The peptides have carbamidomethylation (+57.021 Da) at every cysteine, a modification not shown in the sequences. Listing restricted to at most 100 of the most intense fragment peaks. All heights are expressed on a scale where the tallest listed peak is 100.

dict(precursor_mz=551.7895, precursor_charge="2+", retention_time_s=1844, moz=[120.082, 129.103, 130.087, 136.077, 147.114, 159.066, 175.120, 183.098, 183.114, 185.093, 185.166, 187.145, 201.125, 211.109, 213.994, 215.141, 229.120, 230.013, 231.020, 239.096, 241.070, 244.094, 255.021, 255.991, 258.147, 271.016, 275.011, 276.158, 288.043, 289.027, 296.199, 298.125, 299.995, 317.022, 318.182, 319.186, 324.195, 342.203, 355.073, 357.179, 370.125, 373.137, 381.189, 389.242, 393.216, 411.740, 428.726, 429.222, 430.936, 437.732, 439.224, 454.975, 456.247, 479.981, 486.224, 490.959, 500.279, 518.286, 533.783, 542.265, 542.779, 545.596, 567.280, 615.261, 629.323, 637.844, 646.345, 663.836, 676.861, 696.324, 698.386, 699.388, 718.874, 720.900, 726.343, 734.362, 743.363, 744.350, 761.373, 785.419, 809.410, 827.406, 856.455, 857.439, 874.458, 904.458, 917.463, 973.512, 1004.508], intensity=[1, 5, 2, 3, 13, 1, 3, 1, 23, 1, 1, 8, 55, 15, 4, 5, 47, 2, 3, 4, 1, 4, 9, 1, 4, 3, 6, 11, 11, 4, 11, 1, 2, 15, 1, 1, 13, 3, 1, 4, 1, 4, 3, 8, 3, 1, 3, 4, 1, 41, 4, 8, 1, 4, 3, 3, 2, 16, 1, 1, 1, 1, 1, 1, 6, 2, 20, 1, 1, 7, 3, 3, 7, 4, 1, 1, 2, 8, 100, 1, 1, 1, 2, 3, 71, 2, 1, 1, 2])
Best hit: VQ(deam)LDKQNEK
Reliability: fair, 80%
Other candidates: nothing close
Interpreted peaks:
130.09 y1-NH3
147.11 y1
201.13 a2
211.11 b2-H2O
229.12 b2
258.15 y2-H2O
276.16 y2
324.20 b3-H2O
342.20 b3
381.19 y6 2+
428.73 y7-H2O 2+
429.22 y7-NH3 2+
437.73 y7 2+
439.22 b4-H2O
486.22 int DKQN
542.78 p-H2O 2+
629.32 y5-NH3
646.35 y5
743.36 y6-H2O
744.35 y6-NH3
761.37 y6
809.41 b7-H2O
827.41 b7
856.46 y7-H2O
857.44 y7-NH3
874.46 y7

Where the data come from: Organism of origin: Homo sapiens. Fragmentation was done with HCD.